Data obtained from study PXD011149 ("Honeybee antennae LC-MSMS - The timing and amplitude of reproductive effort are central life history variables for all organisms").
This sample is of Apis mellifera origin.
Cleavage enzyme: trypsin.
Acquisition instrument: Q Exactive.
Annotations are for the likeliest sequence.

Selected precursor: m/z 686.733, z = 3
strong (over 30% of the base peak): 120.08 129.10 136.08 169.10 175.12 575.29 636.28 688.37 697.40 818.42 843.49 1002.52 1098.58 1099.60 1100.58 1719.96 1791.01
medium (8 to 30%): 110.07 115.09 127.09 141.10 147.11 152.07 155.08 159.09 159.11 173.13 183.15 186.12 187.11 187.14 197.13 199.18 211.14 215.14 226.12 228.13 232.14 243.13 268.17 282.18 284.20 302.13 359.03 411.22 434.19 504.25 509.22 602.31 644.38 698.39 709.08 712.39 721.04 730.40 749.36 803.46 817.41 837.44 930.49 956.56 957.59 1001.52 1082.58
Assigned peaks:
- y17, 1791.01
- y1, 175.12
- y16, 1719.96
- b2, 155.08
- y2, 232.14
- b3, 268.17
- a2, 127.09
- y15^2+, 803.46
- y6, 644.38
Leading candidate: GPIANGPIQTRPLVALLDGR 90%
PTMs: none
Theoretical neutral mass: 2057.1746 Da
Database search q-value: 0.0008
Protein match: C-terminal-binding protein isoform X1 (409158, A0A7M7R518)
Protein's organism: Apis mellifera
Measured neutral mass: 2057.177 Da